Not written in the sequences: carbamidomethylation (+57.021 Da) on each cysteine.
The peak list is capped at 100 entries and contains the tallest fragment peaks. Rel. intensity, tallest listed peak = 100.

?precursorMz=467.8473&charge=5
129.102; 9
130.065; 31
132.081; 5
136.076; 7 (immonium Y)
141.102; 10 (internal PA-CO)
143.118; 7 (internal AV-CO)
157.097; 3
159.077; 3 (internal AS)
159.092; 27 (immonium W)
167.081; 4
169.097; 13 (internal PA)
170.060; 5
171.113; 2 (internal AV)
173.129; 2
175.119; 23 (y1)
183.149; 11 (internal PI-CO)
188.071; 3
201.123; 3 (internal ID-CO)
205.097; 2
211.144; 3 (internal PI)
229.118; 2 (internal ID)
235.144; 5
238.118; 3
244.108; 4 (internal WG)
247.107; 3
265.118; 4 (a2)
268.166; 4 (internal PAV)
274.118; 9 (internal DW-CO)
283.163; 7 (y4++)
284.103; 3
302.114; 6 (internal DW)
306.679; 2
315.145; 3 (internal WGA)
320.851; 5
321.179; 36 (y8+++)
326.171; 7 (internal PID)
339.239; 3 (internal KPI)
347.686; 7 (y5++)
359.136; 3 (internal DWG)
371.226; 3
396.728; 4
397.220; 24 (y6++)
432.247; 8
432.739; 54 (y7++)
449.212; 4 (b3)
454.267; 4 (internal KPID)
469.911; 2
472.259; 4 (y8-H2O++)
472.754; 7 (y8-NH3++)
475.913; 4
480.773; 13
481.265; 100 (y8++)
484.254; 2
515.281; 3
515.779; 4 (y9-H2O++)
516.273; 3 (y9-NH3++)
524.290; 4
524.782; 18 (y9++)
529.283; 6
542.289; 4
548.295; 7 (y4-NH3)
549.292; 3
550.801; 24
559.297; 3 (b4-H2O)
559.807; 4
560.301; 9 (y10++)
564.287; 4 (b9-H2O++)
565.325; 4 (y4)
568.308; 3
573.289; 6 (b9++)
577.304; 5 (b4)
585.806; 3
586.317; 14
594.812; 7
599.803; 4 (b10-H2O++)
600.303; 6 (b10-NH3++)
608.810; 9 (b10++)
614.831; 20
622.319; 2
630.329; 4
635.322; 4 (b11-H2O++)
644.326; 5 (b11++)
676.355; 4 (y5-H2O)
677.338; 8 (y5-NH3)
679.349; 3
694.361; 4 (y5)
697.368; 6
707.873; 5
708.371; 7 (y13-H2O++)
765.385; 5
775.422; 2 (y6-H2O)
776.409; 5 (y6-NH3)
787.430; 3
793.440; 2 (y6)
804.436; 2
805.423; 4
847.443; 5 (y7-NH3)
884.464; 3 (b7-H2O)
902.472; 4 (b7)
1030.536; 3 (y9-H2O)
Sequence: EYRKPIDWGAASPAVQ[+0.9840]SFRR [99%]
Modified residues: deamidation on Q16 | Formula: C105H159N31O30 | Error: +5.6 ppm | Matched intensity: 68% | Neutral mass: 2334.200 Da

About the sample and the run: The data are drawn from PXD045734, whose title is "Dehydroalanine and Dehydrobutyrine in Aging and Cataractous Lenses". Species: Homo sapiens. Recorded for this sample: material: lens fiber cells; extract: urea-insoluble fraction; lens region: cortex. The digest was prepared with trypsin. Instrument = Q Exactive; fragmentation = HCD.